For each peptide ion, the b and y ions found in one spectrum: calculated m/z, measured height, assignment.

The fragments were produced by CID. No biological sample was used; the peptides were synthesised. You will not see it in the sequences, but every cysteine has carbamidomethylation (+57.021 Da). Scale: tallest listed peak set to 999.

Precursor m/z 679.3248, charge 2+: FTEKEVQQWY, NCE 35
(249.12, 36) [b(2)]
(368.16, 369) [y(2)]
(378.17, 27) [b(3)]
(431.72, 13) [b(7)^2]
(490.75, 2) [y(7)^2]
(495.75, 353) [b(8)^2]
(496.22, 353) [y(3)]
(506.26, 72) [b(4)]
(555.27, 26) [y(8)^2]
(588.79, 999) [b(9)^2]
(624.28, 264) [y(4)]
(635.30, 93) [b(5)]
(723.35, 40) [y(5)]
(734.37, 453) [b(6)]
(852.39, 56) [y(6)]
(862.43, 480) [b(7)]
(980.48, 46) [y(7)]
(990.49, 983) [b(8)]
(1109.53, 53) [y(8)]
(1176.57, 133) [b(9)]
(1210.57, 15) [y(9)]

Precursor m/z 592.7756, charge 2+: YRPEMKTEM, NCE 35
(279.10, 27) [y(2)]
(320.15, 289) [y(5)^2]
(320.17, 289) [b(2)]
(339.16, 3) [b(5)^2]
(380.15, 63) [y(3)]
(403.20, 26) [b(6)^2]
(417.22, 11) [b(3)]
(433.19, 10) [y(7)^2]
(453.73, 196) [b(7)^2]
(508.24, 81) [y(4)]
(511.24, 32) [y(8)^2]
(518.25, 652) [b(8)^2]
(546.27, 396) [b(4)]
(639.28, 140) [y(5)]
(677.31, 334) [b(5)]
(768.33, 3) [y(6)]
(805.40, 999) [b(6)]
(865.38, 276) [y(7)]
(906.45, 133) [b(7)]
(1021.48, 2) [y(8)]
(1035.49, 20) [b(8)]

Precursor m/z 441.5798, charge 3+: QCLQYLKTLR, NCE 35
(144.61, 1) [y(2)^2]
(175.12, 7) [y(1)]
(195.13, 1) [y(3)^2]
(259.18, 76) [y(4)^2]
(288.20, 12) [y(2)]
(289.10, 32) [b(2)]
(315.72, 74) [y(5)^2]
(389.25, 86) [y(3)]
(397.25, 752) [y(6)^2]
(402.18, 31) [b(3)]
(461.28, 999) [y(7)^2]
(517.82, 838) [y(8)^2]
(518.27, 838) [b(8)^2]
(530.24, 2) [b(4)]
(574.81, 3) [b(9)^2]
(597.84, 54) [y(9)^2]
(630.43, 8) [y(5)]
(693.30, 4) [b(5)]
(793.49, 6) [y(6)]
(806.39, 3) [b(6)]

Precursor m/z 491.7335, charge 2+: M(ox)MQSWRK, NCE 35
(147.11, 129) [y(1)]
(279.08, 271) [b(2)]
(288.67, 65) [y(4)^2]
(303.21, 228) [y(2)]
(352.70, 200) [y(5)^2]
(407.14, 804) [b(3)]
(418.22, 557) [y(6)^2]
(418.68, 557) [b(6)^2]
(489.29, 14) [y(3)]
(576.33, 988) [y(4)]
(680.25, 88) [b(5)]
(704.38, 999) [y(5)]
(835.42, 299) [y(6)]
(836.35, 503) [b(6)]

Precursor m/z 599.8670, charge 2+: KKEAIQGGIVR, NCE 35
(175.12, 12) [y(1)]
(251.16, 1) [y(5)^2]
(257.20, 55) [b(2)]
(274.19, 15) [y(2)]
(315.19, 3) [y(6)^2]
(371.73, 4) [y(7)^2]
(378.22, 3) [b(7)^2]
(386.24, 20) [b(3)]
(387.27, 13) [y(3)]
(407.25, 2) [y(8)^2]
(444.29, 30) [y(4)]
(457.28, 28) [b(4)]
(501.31, 191) [y(5)]
(512.81, 6) [b(10)^2]
(535.82, 999) [y(10)^2]
(570.36, 106) [b(5)]
(629.37, 284) [y(6)]
(698.42, 59) [b(6)]
(742.46, 175) [y(7)]
(755.44, 15) [b(7)]
(812.46, 8) [b(8)]
(813.49, 348) [y(8)]
(925.55, 44) [b(9)]
(942.54, 633) [y(9)]
(1024.61, 66) [b(10)]
(1070.63, 111) [y(10)]

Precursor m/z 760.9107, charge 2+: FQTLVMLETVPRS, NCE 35
(262.15, 26) [y(2)]
(276.13, 95) [b(2)]
(359.20, 999) [y(3)]
(377.18, 55) [b(3)]
(401.23, 9) [y(7)^2]
(458.27, 531) [y(4)]
(490.27, 62) [b(4)]
(516.28, 39) [y(9)^2]
(559.32, 346) [y(5)]
(589.33, 146) [b(5)]
(623.35, 33) [y(11)^2]
(687.38, 113) [y(12)^2]
(688.36, 429) [y(6)]
(708.39, 392) [b(12)^2]
(720.37, 173) [b(6)]
(801.45, 318) [y(7)]
(833.46, 157) [b(7)]
(932.49, 649) [y(8)]
(962.50, 168) [b(8)]
(1031.56, 321) [y(9)]
(1063.55, 280) [b(9)]
(1144.64, 820) [y(10)]
(1162.62, 324) [b(10)]
(1245.69, 241) [y(11)]
(1259.67, 12) [b(11)]

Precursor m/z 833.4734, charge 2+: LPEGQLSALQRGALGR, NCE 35
(340.19, 25) [b(3)]
(345.22, 23) [y(3)]
(397.21, 7) [b(4)]
(416.26, 33) [y(4)]
(435.77, 7) [y(8)^2]
(471.29, 17) [y(9)^2]
(473.28, 120) [y(5)]
(525.27, 49) [b(5)]
(571.34, 13) [y(11)^2]
(597.34, 35) [b(11)^2]
(625.85, 30) [b(12)^2]
(629.38, 25) [y(6)]
(635.37, 24) [y(12)^2]
(638.35, 36) [b(6)]
(661.36, 33) [b(13)^2]
(663.88, 999) [y(13)^2]
(725.38, 21) [b(7)]
(728.40, 200) [y(14)^2]
(757.44, 31) [y(7)]
(776.93, 170) [y(15)^2]
(796.42, 38) [b(8)]
(870.53, 18) [y(8)]
(909.50, 7) [b(9)]
(941.56, 22) [y(9)]
(1028.60, 38) [y(10)]
(1037.56, 16) [b(10)]
(1141.68, 17) [y(11)]
(1193.66, 80) [b(11)]
(1250.69, 35) [b(12)]
(1321.72, 29) [b(13)]
(1326.76, 14) [y(13)]
(1434.81, 12) [b(14)]
(1455.80, 10) [y(14)]
(1491.83, 66) [b(15)]

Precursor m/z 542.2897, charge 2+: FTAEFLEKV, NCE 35
(246.18, 165) [y(2)]
(249.12, 330) [b(2)]
(318.19, 1) [y(5)^2]
(320.16, 10) [b(3)]
(375.22, 130) [y(3)]
(418.23, 34) [y(7)^2]
(449.20, 199) [b(4)]
(468.76, 35) [y(8)^2]
(483.75, 520) [b(8)^2]
(488.31, 143) [y(4)]
(596.27, 131) [b(5)]
(635.38, 234) [y(5)]
(709.36, 206) [b(6)]
(764.42, 176) [y(6)]
(835.46, 999) [y(7)]
(838.40, 644) [b(7)]
(936.50, 81) [y(8)]
(966.49, 268) [b(8)]

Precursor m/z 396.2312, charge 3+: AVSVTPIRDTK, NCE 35
(147.11, 1) [y(1)]
(171.11, 95) [b(2)]
(248.16, 60) [y(2)]
(258.14, 6) [b(3)]
(260.15, 1) [y(4)^2]
(316.69, 1) [y(5)^2]
(357.21, 2) [b(4)]
(363.19, 1) [y(3)]
(365.22, 2) [y(6)^2]
(415.74, 14) [y(7)^2]
(458.26, 2) [b(5)]
(465.27, 17) [y(8)^2]
(470.27, 23) [b(9)^2]
(508.79, 999) [y(9)^2]
(519.29, 1) [y(4)]
(520.79, 2) [b(10)^2]
(555.31, 1) [b(6)]
(558.32, 6) [y(10)^2]
(729.43, 1) [y(6)]
(830.47, 1) [y(7)]
(929.54, 1) [y(8)]

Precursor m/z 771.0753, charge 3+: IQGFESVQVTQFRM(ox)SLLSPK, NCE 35
(222.64, 3) [y(4)^2]
(242.15, 279) [b(2)]
(244.17, 25) [y(2)]
(299.17, 92) [b(3)]
(331.20, 35) [y(3)]
(396.22, 29) [y(7)^2]
(444.28, 34) [y(4)]
(446.24, 64) [b(4)]
(474.27, 24) [y(8)^2]
(547.80, 27) [y(9)^2]
(557.37, 12) [y(5)]
(575.28, 47) [b(5)]
(611.83, 98) [y(10)^2]
(644.40, 101) [y(6)]
(662.31, 202) [b(6)]
(662.36, 202) [y(11)^2]
(711.89, 91) [y(12)^2]
(775.92, 101) [y(13)^2]
(791.43, 260) [y(7)]
(825.46, 197) [y(14)^2]
(868.97, 694) [y(15)^2]
(877.93, 53) [b(15)^2]
(889.44, 60) [b(8)]
(933.49, 999) [y(16)^2]
(934.47, 385) [b(16)^2]
(947.53, 19) [y(8)]
(988.51, 38) [b(9)]
(991.01, 40) [b(17)^2]
(1089.56, 8) [b(10)]
(1094.60, 8) [y(9)]
(1217.62, 35) [b(11)]
(1222.66, 7) [y(10)]
(1323.71, 17) [y(11)]
(1364.68, 18) [b(12)]
(1422.78, 7) [y(12)]
(1667.82, 3) [b(14)]

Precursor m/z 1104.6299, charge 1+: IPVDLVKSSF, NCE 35
(310.21, 8) [b(3)]
(340.15, 6) [y(3)]
(425.24, 511) [b(4)]
(468.25, 299) [y(4)]
(538.32, 210) [b(5)]
(567.31, 134) [y(5)]
(637.39, 960) [b(6)]
(680.40, 181) [y(6)]
(765.49, 839) [b(7)]
(795.42, 233) [y(7)]
(852.52, 922) [b(8)]
(894.49, 65) [y(8)]
(939.55, 999) [b(9)]
(991.55, 206) [y(9)]

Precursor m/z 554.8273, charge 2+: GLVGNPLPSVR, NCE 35
(171.11, 9) [b(2)]
(175.12, 11) [y(1)]
(270.18, 78) [b(3)]
(274.19, 7) [y(2)]
(286.18, 2) [y(5)^2]
(327.20, 39) [b(4)]
(334.71, 29) [y(6)^2]
(361.22, 24) [y(3)]
(391.73, 34) [y(7)^2]
(420.24, 6) [y(8)^2]
(441.25, 235) [b(5)]
(458.27, 428) [y(4)]
(469.77, 288) [y(9)^2]
(526.32, 22) [y(10)^2]
(538.30, 32) [b(6)]
(571.36, 35) [y(5)]
(651.38, 197) [b(7)]
(668.41, 999) [y(6)]
(748.44, 15) [b(8)]
(782.45, 135) [y(7)]
(835.47, 3) [b(9)]
(839.47, 258) [y(8)]
(934.54, 27) [b(10)]
(938.54, 22) [y(9)]